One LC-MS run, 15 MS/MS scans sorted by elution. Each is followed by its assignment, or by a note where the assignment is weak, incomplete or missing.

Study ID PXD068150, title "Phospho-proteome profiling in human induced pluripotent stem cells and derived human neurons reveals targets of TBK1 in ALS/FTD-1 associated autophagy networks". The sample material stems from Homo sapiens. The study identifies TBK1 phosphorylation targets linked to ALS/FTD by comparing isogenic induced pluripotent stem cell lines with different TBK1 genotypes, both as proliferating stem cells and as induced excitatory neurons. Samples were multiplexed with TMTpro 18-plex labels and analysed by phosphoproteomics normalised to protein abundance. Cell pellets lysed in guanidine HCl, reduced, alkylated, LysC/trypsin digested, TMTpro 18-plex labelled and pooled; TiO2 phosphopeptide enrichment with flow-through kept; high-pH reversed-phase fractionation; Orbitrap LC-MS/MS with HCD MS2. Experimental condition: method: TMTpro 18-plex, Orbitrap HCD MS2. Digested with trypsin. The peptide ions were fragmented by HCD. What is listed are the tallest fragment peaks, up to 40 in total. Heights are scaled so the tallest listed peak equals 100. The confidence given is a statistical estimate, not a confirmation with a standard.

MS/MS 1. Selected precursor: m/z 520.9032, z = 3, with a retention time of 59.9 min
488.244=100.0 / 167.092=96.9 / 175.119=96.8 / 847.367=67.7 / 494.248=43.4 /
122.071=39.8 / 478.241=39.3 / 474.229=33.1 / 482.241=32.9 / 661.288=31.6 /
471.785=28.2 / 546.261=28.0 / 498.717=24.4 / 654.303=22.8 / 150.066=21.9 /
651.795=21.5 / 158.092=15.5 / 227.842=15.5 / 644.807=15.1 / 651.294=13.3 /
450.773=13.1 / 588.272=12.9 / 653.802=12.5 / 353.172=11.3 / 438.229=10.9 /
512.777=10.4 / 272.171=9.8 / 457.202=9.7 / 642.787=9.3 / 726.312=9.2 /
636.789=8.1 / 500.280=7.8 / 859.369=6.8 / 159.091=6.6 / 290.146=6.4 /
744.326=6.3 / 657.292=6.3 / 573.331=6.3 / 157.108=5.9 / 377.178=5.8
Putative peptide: [TMTpro]-ERESS[Phospho]NPSDR
Confidence: 90%
Also possible: [TMTpro]-ERES[Phospho]SNPSDR (10%)
These differ only in where the modification sits.
Protein match: RNA-binding motif protein, X-linked 2 (RBMX2, Q9Y388) | Position in protein: 310-319 | Order taken from the database: E1-S5
Fragment annotation for the leading candidate:
mz,ion
175.119,y1
290.146,y2
377.178,y3
474.229,y4
588.272,y5
157.108,y1-H2O
158.092,y1-NH3
457.202,y4-NH3
657.292,y6-H3PO4
744.326,y7-H3PO4
573.331,b2-NH3
438.229,b5-H3PO4^2
644.807,b9-H3PO4^2
488.244,precursor-H3PO4^3

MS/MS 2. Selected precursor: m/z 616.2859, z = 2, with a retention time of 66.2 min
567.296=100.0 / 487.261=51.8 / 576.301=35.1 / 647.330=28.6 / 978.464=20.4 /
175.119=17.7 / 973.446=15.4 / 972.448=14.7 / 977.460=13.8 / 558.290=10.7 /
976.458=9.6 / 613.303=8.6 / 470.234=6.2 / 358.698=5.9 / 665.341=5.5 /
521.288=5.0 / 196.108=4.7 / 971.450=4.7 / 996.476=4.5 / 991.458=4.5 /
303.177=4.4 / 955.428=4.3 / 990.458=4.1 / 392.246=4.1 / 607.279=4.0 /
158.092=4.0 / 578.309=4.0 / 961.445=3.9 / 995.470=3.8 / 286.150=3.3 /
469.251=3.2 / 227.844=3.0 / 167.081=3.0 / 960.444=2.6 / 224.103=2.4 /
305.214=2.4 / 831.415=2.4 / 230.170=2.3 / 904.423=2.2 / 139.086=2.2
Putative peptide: [TMTpro]-SEGS[Phospho]PSQR
Confidence: 98%
Protein match: Mitogen-activated protein kinase kinase kinase kinase 4 (MAP4K4, O95819) | Position in protein: 712-719 | Order taken from the database: P5-S6
Fragment annotation:
mz,ion
175.119,y1
303.177,y2
487.261,y4
392.246,b1
521.288,b2
578.309,b3
158.092,y1-NH3
286.150,y2-NH3
469.251,y4-H2O
470.234,y4-NH3
613.303,y6-H3PO4
647.330,b4-H3PO4
831.415,b6-H3PO4
567.296,precursor-H3PO4^2
607.279,precursor-H2O^2
305.214,intact tag

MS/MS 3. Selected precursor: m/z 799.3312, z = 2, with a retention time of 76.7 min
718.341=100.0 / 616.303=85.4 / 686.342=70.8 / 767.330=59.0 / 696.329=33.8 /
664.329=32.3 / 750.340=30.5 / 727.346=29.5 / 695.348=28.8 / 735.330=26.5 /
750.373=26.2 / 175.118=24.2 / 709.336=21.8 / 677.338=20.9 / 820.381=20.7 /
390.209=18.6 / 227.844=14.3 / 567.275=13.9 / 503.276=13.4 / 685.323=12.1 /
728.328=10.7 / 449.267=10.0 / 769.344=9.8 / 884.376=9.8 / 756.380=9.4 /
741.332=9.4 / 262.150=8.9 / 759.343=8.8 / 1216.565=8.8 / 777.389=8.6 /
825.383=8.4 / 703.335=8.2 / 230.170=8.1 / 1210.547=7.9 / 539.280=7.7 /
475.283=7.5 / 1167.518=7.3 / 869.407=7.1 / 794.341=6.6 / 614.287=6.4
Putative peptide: [TMTpro]-M[Oxidation]DM[Oxidation]TS[Phospho]PEQSR
Confidence: 80%
Also possible: [TMTpro]-M[Oxidation]DM[Oxidation]T[Phospho]SPEQSR (15%)
These differ only in where the modification sits.
Protein match: Chromosome alignment-maintaining phosphoprotein 1 (CHAMP1, Q96JM3) | Position in protein: 671-680
Fragment annotation for the leading candidate:
mz,ion
175.118,y1
262.150,y2
390.209,y3
616.303,y5
567.275,b2
685.323,y6-H3PO4
503.276,b2-CH4SO
884.376,b5-H3PO4
539.280,a2
750.340,precursor-H3PO4^2
767.330,precursor-CH4SO^2

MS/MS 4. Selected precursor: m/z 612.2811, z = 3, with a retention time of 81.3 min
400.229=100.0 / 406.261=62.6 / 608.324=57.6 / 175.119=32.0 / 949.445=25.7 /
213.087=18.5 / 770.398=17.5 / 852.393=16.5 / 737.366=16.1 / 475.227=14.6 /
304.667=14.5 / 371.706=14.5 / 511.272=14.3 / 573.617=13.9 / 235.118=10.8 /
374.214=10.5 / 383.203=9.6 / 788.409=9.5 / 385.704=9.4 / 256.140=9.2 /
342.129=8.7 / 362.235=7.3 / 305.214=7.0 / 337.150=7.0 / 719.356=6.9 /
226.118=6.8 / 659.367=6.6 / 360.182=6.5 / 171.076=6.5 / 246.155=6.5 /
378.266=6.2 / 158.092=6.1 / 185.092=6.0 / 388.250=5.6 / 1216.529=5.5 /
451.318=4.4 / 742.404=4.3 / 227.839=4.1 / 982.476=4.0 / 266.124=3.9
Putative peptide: [TMTpro]-TPSS[Phospho]EPDEPHQAR
Confidence: 50%
Also possible: [TMTpro]-TPS[Phospho]SEPDEPHQAR (45%)
These differ only in where the modification sits.
Protein match: NHS-like protein 2 (NHSL2, Q5HYW2) | Position in protein: 347-359
Fragment annotation for the leading candidate:
mz,ion
175.119,y1
246.155,y2
374.214,y3
511.272,y4
256.140,y4^2
608.324,y5
304.667,y5^2
737.366,y6
852.393,y7
949.445,y8
475.227,y8^2
406.261,b1
158.092,y1-NH3
719.356,y6-H2O
360.182,y6-H2O^2
659.367,b4-H3PO4
788.409,b5-H3PO4
378.266,a1
185.092,internal PS
213.087,internal PD
235.118,internal PH
266.124,internal HQ
342.129,internal EPD
305.214,intact tag

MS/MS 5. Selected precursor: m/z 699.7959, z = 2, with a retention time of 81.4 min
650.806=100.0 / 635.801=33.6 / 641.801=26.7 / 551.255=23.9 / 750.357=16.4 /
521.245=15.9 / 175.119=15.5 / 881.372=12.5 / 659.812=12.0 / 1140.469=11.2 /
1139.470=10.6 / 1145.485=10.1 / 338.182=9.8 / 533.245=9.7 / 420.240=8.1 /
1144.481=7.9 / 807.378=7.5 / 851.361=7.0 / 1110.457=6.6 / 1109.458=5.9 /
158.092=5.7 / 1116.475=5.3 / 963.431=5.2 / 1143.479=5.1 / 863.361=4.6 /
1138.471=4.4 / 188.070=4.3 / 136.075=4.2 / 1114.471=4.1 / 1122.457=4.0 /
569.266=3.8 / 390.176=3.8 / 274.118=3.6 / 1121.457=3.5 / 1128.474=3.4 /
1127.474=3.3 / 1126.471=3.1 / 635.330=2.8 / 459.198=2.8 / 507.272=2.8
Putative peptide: [TMTpro]-DSQDGSS[Phospho]YR
Confidence: 65%
Also possible: [TMTpro]-DSQDGS[Phospho]SYR (35%)
These differ only in where the modification sits.
Protein match: LIM and SH3 domain protein 1 (LASP1, Q14847) | Position in protein: 145-153
Fragment annotation for the leading candidate:
mz,ion
175.119,y1
338.182,y2
420.240,b1
507.272,b2
635.330,b3
750.357,b4
807.378,b5
158.092,y1-NH3
551.255,y5-H3PO4
881.372,y8-H3PO4
963.431,b7-H3PO4
650.806,precursor-H3PO4^2
136.075,imm. Y

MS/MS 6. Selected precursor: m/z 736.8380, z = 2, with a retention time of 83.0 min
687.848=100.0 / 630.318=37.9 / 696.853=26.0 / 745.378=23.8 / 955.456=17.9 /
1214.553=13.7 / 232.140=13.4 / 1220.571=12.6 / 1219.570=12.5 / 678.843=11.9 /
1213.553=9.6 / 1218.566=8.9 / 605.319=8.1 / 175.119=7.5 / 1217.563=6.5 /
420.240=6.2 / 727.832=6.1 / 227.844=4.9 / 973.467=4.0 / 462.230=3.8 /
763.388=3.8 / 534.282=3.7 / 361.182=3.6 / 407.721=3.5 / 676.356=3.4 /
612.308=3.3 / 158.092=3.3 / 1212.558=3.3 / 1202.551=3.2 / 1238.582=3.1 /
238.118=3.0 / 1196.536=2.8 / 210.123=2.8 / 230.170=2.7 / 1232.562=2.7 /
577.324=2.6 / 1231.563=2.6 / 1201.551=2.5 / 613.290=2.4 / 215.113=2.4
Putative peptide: [TMTpro]-DGGAAS[Phospho]PATEGR
Confidence: 99%
Protein match: CLIP-associating protein 1 (CLASP1, Q7Z460) | Position in protein: 1218-1229 | Order taken from the database: P7-A8
Fragment annotation:
mz,ion
175.119,y1
232.140,y2
361.182,y3
462.230,y4
630.318,y6
420.240,b1
534.282,b3
605.319,b4
676.356,b5
158.092,y1-NH3
215.113,y2-NH3
612.308,y6-H2O
613.290,y6-NH3
955.456,y11-H3PO4
745.378,b6-H3PO4
577.324,a4
687.848,precursor-H3PO4^2
727.832,precursor-H2O^2

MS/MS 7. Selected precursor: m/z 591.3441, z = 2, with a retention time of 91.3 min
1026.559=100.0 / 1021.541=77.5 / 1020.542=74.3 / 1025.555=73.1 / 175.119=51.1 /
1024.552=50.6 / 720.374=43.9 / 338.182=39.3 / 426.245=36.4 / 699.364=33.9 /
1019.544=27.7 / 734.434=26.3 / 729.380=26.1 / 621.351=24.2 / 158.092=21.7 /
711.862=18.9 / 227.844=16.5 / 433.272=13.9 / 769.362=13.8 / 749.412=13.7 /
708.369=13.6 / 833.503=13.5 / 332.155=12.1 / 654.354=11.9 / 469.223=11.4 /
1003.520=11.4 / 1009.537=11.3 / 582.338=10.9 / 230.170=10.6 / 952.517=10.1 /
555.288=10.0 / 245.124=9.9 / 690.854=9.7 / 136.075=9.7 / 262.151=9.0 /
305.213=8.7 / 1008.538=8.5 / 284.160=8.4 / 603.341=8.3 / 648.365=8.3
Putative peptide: [TMTpro]-QTSLVSSR
Confidence: 99%
Protein match: SNW domain-containing protein 1 (SNW1, Q13573) | Position in protein: 31-38 | Order taken from the database: none
Fragment annotation:
mz,ion
175.119,y1
262.151,y2
648.365,y6
749.412,y7
433.272,b1
621.351,b3
734.434,b4
833.503,b5
158.092,y1-NH3
245.124,y2-NH3
332.155,y3-NH3
603.341,b3-H2O
582.338,precursor-H2O^2
305.213,intact tag

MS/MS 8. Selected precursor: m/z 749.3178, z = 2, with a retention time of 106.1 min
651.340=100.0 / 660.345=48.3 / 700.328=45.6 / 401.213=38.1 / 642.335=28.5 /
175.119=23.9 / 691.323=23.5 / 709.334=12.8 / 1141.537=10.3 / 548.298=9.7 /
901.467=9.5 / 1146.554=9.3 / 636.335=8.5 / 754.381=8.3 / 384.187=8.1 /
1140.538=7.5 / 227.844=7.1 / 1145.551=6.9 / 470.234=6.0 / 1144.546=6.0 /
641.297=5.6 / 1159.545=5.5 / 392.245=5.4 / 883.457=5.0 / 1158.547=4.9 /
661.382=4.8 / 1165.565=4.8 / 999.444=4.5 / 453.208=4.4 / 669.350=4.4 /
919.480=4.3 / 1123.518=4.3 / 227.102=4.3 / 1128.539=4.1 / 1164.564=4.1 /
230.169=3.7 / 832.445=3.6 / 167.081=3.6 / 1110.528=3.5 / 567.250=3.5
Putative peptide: [TMTpro]-SSS[Phospho]LGNS[Phospho]PER
Confidence: 60%
Also possible: [TMTpro]-SS[Phospho]SLGNS[Phospho]PER (35%)
These differ only in where the modification sits.
Protein match: Alpha-tubulin N-acetyltransferase 1 (ATAT1, Q5SQI0) | Position in protein: 270-279
Fragment annotation for the leading candidate:
mz,ion
175.119,y1
401.213,y3
392.245,b1
384.187,y3-NH3
470.234,y4-H3PO4
641.297,y6-H3PO4
754.381,y7-H3PO4
548.298,b3-H3PO4
661.382,b4-H3PO4
832.445,b6-H3PO4
999.444,b7-H3PO4
700.328,precursor-H3PO4^2

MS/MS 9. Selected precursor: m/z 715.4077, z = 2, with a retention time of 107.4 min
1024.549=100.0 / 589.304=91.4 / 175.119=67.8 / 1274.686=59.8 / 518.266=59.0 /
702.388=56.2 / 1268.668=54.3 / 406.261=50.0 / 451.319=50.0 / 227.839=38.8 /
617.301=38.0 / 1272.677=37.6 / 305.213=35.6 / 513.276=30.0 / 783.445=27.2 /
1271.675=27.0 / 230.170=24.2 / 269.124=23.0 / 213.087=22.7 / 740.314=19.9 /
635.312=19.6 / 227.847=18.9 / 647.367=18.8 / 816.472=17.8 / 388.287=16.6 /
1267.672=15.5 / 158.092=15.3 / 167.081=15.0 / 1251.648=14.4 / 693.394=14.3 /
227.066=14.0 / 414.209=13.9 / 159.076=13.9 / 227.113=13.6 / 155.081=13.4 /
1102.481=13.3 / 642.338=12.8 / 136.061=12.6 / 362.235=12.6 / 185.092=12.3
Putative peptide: [TMTpro]-TPGSPGNLQVR
Confidence: 90%
Protein match: Glutaminyl-peptide cyclotransferase-like protein (QPCTL, Q9NXS2) | Position in protein: 106-116 | Order taken from the database: P2-S4, P5-V10
Fragment annotation:
mz,ion
175.119,y1
783.445,y7
1024.549,y10
406.261,b1
647.367,b4
158.092,y1-NH3
269.124,internal PGN
305.213,intact tag

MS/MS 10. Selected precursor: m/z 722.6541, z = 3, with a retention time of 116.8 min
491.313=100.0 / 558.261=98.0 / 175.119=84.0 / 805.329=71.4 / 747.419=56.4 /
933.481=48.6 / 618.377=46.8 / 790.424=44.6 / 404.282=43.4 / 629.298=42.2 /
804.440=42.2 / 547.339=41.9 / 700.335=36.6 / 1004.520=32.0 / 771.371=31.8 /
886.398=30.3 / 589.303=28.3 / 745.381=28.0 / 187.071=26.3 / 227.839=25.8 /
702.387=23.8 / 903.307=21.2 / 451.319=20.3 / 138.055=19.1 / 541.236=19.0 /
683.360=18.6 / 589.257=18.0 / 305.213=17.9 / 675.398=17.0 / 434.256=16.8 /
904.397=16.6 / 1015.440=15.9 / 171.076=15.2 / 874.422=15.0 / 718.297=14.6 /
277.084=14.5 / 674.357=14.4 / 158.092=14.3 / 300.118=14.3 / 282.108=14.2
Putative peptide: [TMTpro]-VSPSDADSTVSEES[Phospho]SER
Confidence: 55%
Also possible: [TMTpro]-VSPSDADSTVSEESS[Phospho]ER (45%)
These differ only in where the modification sits.
Protein match: UPF0606 protein KIAA1549 (KIAA1549, Q9HCM3) | Position in protein: 1411-1427
Fragment annotation for the leading candidate:
mz,ion
175.119,y1
903.307,y7
404.282,b1
491.313,b2
675.398,b4
790.424,b5
158.092,y1-NH3
589.257,y5-H3PO4
718.297,y6-H3PO4
805.329,y7-H3PO4
904.397,y8-H3PO4
282.108,internal PSD-H2O
300.118,internal PSD
305.213,intact tag

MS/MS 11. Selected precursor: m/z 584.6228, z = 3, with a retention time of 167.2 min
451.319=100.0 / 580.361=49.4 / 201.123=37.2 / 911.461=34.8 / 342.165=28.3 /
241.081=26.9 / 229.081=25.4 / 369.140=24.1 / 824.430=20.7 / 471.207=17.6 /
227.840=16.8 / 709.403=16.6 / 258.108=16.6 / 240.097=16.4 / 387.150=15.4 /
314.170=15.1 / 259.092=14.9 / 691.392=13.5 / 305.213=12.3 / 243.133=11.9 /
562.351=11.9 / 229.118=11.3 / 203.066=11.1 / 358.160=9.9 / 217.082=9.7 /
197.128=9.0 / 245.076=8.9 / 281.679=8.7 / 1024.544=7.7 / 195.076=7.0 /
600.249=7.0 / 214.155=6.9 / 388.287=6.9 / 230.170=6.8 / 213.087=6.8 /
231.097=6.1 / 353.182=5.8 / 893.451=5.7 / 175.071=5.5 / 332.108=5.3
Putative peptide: [Acetyl]-ADLEEQLSDEEK[TMTpro]
Confidence: 99%
Protein match: F-actin-capping protein subunit alpha-2 (CAPZA2, P47755) | Position in protein: 2-13 | Order taken from the database: A1-D2
Fragment annotation:
mz,ion
451.319,y1
580.361,y2
709.403,y3
824.430,y4
911.461,y5
1024.544,y6
229.081,b2
342.165,b3
471.207,b4
600.249,b5
562.351,y2-H2O
281.679,y2-H2O^2
691.392,y3-H2O
893.451,y5-H2O
314.170,a3
175.071,internal SD-CO
201.123,internal LS
203.066,internal SD
217.082,internal DE-CO
229.118,internal DL
231.097,internal EE-CO
240.097,internal EQ-H2O
241.081,internal EE-H2O
243.133,internal LE
245.076,internal DE
258.108,internal EQ
259.092,internal EE
332.108,internal SDE
358.160,internal DLE
369.140,internal EEQ-H2O
387.150,internal EEQ
305.213,intact tag

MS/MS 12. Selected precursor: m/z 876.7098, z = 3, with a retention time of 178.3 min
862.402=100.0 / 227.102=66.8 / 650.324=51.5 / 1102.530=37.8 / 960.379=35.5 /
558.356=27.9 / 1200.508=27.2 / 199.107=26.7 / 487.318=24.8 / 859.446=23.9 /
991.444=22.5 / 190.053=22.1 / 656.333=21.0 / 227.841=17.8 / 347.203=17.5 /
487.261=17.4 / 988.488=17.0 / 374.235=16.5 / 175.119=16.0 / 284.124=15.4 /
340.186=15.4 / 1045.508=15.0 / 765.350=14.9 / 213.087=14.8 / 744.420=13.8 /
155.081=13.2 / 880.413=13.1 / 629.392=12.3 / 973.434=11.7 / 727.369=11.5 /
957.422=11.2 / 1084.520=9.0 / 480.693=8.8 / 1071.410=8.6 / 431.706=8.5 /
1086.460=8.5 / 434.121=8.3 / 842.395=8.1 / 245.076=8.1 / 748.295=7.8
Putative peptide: [TMTpro]-S[Phospho]LAADDEGGPELEPDYGT[Phospho]ATR
Confidence: 90%
Also possible: [TMTpro]-S[Phospho]LAADDEGGPELEPDYGTAT[Phospho]R (5%)
These differ only in where the modification sits.
Protein match: Splicing regulator ARVCF (ARVCF, O00192) | Position in protein: 267-287 | Order taken from the database: S1-A3, P10-E13, P14-D15, Y16-T18, A19-T20
Fragment annotation for the leading candidate:
mz,ion
175.119,y1
347.203,y3
748.295,y6
960.379,y8
480.693,y8^2
656.333,b3
727.369,b4
842.395,b5
957.422,b6
1086.460,b7
1200.508,b9
487.261,y5-H3PO4
650.324,y6-H3PO4
765.350,y7-H3PO4
862.402,y8-H3PO4
431.706,y8-H3PO4^2
991.444,y9-H3PO4
1071.410,y9-H2O
487.318,b2-H3PO4
558.356,b3-H3PO4
629.392,b4-H3PO4
744.420,b5-H3PO4
859.446,b6-H3PO4
988.488,b7-H3PO4
1045.508,b8-H3PO4
1102.530,b9-H3PO4
155.081,internal GP
199.107,internal PE-CO
213.087,internal PD
227.102,internal PE
245.076,internal DE
284.124,internal GPE
340.186,internal PEL

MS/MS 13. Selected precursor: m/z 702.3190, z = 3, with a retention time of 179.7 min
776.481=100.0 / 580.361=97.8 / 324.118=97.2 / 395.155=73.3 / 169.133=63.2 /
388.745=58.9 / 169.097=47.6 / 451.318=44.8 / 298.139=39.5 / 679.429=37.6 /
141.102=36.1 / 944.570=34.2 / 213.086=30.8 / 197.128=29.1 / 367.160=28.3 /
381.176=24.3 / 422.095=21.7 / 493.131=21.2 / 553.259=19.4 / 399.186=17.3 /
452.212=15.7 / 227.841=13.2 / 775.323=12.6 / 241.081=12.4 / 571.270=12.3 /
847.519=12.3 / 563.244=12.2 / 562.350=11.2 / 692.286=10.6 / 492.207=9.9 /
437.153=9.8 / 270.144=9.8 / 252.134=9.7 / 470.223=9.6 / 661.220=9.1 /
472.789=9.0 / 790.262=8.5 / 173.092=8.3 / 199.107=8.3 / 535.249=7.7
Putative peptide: [Acetyl]-S[Phospho]ET[Phospho]APAETATPAPVEK[TMTpro]
Confidence: 98%
Protein match: Histone H1.5 (H1-5, P16401) | Position in protein: 2-17 | Order taken from the database: S1-T10
Fragment annotation:
mz,ion
451.318,y1
580.361,y2
679.429,y3
776.481,y4
388.745,y4^2
847.519,y5
944.570,y6
472.789,y6^2
562.350,y2-H2O
241.081,b2-H3PO4
422.095,b3-H3PO4
493.131,b4-H3PO4
661.220,b6-H3PO4
790.262,b7-H3PO4
141.102,internal AP-CO
169.097,internal AP
169.133,internal PV-CO
173.092,internal TA
197.128,internal PV
199.107,internal TP
252.134,internal ATP-H2O
270.144,internal ATP
298.139,internal PAE
399.186,internal PAET
470.223,internal PAETA
571.270,internal PAETAT

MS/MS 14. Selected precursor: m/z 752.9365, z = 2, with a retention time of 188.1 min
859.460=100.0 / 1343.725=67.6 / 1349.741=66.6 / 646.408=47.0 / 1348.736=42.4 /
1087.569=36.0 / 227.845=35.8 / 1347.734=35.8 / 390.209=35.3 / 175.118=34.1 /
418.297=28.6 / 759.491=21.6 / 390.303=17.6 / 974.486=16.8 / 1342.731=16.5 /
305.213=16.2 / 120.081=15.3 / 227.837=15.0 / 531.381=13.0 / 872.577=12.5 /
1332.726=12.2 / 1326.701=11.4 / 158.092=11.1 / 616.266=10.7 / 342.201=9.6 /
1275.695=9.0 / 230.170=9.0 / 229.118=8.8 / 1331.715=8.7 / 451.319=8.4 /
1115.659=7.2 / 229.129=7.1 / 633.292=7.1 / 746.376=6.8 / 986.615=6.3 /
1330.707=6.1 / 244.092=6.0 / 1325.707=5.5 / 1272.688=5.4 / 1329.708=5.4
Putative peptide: [TMTpro]-ILDLLNEGSAR
Confidence: 99%
Protein match: Kinesin-like protein KIF22 (KIF22, Q14807) | Position in protein: 592-602 | Order taken from the database: G8-A10
Fragment annotation:
mz,ion
175.118,y1
390.209,y4
633.292,y6
746.376,y7
859.460,y8
974.486,y9
1087.569,y10
418.297,b1
531.381,b2
646.408,b3
759.491,b4
872.577,b5
986.615,b6
1115.659,b7
158.092,y1-NH3
229.129,y2-NH3
616.266,y6-NH3
390.303,a1
229.118,internal LD
244.092,internal NE
342.201,internal LDL
305.213,intact tag

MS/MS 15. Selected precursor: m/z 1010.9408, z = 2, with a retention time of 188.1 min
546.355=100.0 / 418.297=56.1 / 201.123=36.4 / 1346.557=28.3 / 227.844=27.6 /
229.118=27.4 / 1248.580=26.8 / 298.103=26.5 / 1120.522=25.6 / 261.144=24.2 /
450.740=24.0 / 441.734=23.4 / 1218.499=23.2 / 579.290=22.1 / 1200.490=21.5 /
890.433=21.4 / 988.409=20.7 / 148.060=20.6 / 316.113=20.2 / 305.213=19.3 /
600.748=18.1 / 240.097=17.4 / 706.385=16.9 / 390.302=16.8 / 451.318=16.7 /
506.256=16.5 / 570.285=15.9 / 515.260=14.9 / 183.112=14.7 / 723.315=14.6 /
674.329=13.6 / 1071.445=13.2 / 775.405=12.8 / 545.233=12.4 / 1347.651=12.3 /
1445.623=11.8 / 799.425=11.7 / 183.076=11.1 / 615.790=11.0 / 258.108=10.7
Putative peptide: [TMTpro]-LQC[Carbamidomethyl]S[Phospho]DTEQVEADLE
Confidence: 99%
Protein match: Monoacylglycerol lipase ABHD2 (ABHD2, P08910) | Position in protein: 412-425 | Order taken from the database: S4-D5, T6-E7, E10-D12
Fragment annotation:
mz,ion
148.060,y1
261.144,y2
418.297,b1
546.355,b2
706.385,b3
988.409,b5
1218.499,b7
1346.557,b8
1445.623,b9
775.405,b4-H3PO4
890.433,b5-H3PO4
1071.445,b6-H2O
1120.522,b7-H3PO4
1200.490,b7-H2O
1248.580,b8-H3PO4
1347.651,b9-H3PO4
390.302,a1
201.123,internal VE-CO
229.118,internal VE
240.097,internal EQ-H2O
258.108,internal EQ
298.103,internal EAD-H2O
316.113,internal EAD
305.213,intact tag